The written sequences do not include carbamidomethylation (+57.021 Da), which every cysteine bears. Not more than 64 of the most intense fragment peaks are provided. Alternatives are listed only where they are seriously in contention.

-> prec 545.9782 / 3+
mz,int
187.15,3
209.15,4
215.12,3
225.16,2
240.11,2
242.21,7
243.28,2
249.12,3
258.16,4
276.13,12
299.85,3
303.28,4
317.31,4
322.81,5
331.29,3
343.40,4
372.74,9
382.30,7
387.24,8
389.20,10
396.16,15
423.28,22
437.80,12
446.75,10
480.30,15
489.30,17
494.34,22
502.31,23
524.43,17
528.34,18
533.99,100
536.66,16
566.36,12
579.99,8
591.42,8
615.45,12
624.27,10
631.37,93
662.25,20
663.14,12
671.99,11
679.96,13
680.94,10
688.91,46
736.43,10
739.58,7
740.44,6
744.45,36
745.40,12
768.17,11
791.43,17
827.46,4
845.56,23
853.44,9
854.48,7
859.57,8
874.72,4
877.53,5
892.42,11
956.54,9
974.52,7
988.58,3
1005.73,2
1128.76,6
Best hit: LKTFTAETLELLEK
Estimated confidence: confident
Elemental formula: C75H126N16O24 | Mass error: -0.2 ppm | Intensity explained: 57% | Observed mass: 1634.913 Da | Residues whose order the peaks leave open: L1-K2, T3-T5, E13-K14
Ions assigned: y5 at 631.37, y12-H2O^2 at 688.91, y6 at 744.45, y4 at 502.31, y7 at 845.56, y7^2 at 423.28, b9-H2O^2 at 494.34, b6 at 662.25, b7 at 791.43, b7^2 at 396.16, b8-H2O^2 at 437.80, b11-H2O^2 at 615.45, y2 at 276.13, b12-H2O^2 at 671.99, b8 at 892.42, b13-H2O^2 at 736.43, y3 at 389.20, b11^2 at 624.27, b8^2 at 446.75, y8-H2O at 956.54, y6^2 at 372.74, b5 at 591.42, b7-H2O^2 at 387.24, b2 at 242.21, y8 at 974.52, y7-H2O at 827.46, y2-H2O at 258.16, b9-NH3 at 988.58, b2-NH3 at 225.16

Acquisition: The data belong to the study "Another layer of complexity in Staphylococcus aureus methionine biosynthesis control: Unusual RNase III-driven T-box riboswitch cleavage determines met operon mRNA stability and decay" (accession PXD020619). Source species: Staphylococcus aureus subsp. aureus str. Newman. Recorded for this sample: strain: Newman; material: cells; medium: chemically defined medium without methionine; treatment: methionine addition after methionine deprivation; dose: 10 mM methionine. The protease used was trypsin. The fragment scans are low resolution (about ±0.5 m/z).